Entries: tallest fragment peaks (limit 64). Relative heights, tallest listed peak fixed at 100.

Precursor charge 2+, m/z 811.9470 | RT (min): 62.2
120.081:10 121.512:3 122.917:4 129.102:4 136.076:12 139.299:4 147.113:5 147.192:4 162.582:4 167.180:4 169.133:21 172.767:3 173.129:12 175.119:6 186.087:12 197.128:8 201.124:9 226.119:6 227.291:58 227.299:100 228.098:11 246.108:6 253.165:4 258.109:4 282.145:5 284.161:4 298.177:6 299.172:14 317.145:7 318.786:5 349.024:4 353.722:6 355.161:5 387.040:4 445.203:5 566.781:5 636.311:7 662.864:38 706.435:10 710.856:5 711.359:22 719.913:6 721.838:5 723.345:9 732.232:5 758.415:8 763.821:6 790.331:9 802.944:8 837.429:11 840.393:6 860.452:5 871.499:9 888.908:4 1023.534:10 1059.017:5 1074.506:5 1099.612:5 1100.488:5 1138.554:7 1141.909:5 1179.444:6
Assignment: QGLPQEVLNENLLR (moderate)
Fragment assignments: 175.119 (y1), 758.415 (y6), 871.499 (y7), 1099.612 (y9), 662.864 (y11 2+), 186.087 (b2), 299.172 (b3), 282.145 (b3-NH3), 802.944 (precursor-H2O 2+)

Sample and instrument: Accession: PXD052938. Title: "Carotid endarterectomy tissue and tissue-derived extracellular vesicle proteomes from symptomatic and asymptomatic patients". Species of origin: Homo sapiens. Proteins were proteolysed with trypsin. The peptide ions were fragmented by HCD; the mass spectrometer was Orbitrap Exploris 480.